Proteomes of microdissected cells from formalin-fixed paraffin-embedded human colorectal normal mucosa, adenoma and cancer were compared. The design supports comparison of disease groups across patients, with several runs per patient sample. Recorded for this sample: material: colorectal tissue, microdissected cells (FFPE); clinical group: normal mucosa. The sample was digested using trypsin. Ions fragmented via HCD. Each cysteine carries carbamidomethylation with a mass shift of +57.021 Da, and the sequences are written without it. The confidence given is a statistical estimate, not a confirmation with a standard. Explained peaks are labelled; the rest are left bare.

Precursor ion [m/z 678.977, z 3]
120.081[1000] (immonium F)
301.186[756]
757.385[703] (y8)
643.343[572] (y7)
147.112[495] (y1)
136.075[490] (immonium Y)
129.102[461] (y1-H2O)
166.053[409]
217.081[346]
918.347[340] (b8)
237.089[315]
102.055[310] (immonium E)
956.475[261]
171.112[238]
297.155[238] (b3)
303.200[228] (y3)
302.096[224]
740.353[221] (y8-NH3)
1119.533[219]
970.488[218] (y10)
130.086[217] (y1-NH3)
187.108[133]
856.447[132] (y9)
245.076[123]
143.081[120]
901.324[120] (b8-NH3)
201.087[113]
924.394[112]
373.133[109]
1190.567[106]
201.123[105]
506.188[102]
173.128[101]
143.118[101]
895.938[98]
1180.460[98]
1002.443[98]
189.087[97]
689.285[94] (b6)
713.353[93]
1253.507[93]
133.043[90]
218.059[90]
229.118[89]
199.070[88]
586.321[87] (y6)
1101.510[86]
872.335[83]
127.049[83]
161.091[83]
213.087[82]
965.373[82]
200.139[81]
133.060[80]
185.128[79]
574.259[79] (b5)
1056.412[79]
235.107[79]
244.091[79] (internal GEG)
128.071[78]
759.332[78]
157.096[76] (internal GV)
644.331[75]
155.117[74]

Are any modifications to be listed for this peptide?
Negative.

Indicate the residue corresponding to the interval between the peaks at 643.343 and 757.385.
The step is 114.042; asparagine (N) has residue mass 114.043 and matches it.

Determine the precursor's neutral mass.
First m/z − 1.00728, then × 3: 2033.909 Da.

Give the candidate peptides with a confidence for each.
#1 PAQNYDDNFNVNGPGEGVK (very high)

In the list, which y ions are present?
y1, y3, y6, y7, y8, y9 and y10.